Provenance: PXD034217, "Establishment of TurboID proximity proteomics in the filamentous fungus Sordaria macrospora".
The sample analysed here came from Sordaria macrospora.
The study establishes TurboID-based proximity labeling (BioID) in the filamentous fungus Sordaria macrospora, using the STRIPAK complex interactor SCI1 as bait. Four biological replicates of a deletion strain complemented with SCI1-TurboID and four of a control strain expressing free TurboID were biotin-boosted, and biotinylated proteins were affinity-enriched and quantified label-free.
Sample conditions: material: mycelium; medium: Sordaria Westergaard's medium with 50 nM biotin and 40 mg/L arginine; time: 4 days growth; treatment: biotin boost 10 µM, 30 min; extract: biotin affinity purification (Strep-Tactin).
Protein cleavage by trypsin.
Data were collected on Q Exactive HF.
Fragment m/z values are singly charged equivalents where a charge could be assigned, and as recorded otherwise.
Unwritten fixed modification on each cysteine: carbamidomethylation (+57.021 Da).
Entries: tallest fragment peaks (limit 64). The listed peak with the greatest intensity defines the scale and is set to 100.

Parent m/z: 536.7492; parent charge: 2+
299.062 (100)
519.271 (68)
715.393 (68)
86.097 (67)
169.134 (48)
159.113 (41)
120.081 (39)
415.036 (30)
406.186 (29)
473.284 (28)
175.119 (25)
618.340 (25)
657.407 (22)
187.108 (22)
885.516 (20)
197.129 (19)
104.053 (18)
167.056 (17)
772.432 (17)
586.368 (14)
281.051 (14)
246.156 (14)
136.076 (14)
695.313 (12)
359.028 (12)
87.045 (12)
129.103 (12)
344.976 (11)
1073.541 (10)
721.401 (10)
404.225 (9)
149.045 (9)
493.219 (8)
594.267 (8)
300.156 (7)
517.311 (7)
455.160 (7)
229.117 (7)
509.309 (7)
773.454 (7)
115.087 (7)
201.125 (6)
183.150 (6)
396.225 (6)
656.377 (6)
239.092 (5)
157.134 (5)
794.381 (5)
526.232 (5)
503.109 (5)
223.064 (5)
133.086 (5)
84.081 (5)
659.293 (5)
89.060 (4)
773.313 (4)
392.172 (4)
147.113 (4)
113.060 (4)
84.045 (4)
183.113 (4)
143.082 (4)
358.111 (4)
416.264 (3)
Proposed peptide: (pyro)-QDMPVLCAR - firm, 99%
Calculated monoisotopic mass: 1071.4841 Da | Mass error: -0.3 ppm | Matched intensity: 32% | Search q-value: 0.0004 | From protein: Importin N-terminal domain-containing protein (SMACR_04697, A0A8S8ZN91) | Residues: 486-494 | Organism: Sordaria macrospora | Order not shown by the fragments: Q1-M3
Interpreted peaks: y(1)+ at 175.119, y(2)+ at 246.156, y(3)+ at 406.186, y(4)+ at 519.271, y(5)+ at 618.340, y(6)+ at 715.393, b(3)+ at 358.111, b(4)+ at 455.160, a(1)+ at 84.045, imm(L/I) at 86.097, imm(M) at 104.053